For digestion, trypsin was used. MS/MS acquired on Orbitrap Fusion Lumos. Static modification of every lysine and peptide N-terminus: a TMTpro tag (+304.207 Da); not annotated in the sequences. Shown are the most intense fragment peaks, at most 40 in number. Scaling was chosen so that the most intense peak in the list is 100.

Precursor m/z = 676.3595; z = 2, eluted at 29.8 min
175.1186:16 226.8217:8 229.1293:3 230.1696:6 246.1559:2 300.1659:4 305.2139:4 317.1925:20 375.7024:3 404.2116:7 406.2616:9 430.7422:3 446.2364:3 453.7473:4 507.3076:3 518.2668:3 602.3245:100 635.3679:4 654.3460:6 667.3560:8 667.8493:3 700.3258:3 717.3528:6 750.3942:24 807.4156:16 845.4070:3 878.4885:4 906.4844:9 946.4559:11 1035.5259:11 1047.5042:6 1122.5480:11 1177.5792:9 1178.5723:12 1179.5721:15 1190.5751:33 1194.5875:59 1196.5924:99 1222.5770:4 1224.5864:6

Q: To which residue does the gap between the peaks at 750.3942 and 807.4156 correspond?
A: Peak-to-peak difference 57.0214; matches glycine (G), residue mass 57.0215.

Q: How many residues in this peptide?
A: 10 amino acid residues.

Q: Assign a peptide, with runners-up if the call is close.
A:
- TTQDGVEAAR (prob. 99%)

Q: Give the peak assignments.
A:
175.1186 y1
229.1293 y2-NH3
246.1559 y2
300.1659 y3-NH3
305.2139 tag ion
317.1925 y3
406.2616 b1
446.2364 y4
507.3076 b2
602.3245 y6
635.3679 b3
667.3560 precursor-H2O 2+
667.8493 precursor-NH3 2+
700.3258 y7-NH3
717.3528 y7
750.3942 b4
807.4156 b5
845.4070 y8
878.4885 a6
906.4844 b6
946.4559 y9
1035.5259 b7

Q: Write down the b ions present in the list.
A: b1, b2, b3, b4, b5, b6 and b7.